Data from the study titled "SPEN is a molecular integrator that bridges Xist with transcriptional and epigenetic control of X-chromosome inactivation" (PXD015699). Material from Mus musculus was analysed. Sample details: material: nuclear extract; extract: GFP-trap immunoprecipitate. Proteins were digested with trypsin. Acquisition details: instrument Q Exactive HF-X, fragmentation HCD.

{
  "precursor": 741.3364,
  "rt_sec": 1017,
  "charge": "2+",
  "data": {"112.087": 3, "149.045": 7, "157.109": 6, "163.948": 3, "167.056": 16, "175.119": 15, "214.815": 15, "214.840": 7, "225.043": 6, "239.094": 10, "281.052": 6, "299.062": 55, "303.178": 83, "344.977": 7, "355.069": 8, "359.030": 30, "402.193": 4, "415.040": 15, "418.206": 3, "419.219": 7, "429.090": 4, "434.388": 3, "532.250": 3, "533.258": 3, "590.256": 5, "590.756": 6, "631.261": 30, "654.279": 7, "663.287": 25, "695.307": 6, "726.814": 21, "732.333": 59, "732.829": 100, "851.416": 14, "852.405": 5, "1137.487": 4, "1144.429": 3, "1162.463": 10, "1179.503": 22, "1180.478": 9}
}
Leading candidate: MGGRNDYRNDQR (high)
Modifications: none | Chemical formula: C57H92N24O21S | Calculated monoisotopic mass: 1480.6590 Da | Error: -0.5 ppm | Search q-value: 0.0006 | Protein: TAF15 RNA polymerase II, TATA box binding protein (TBP)-associated factor (Taf15, Q8BQ46) | Protein positions: 542-553 | Species: Mus musculus | Neutral mass: 1480.658 Da
Fragment annotation:
112.087 imm. R-NH3
157.109 y1-H2O
175.119 y1
303.178 y2
402.193 b4
418.206 y3
532.250 y4
590.256 b10++
590.756 b10++ iso1
631.261 b6
654.279 b11++
732.333 p-H2O++
732.829 p-NH3++
851.416 y6
1162.463 b10-NH3
1179.503 b10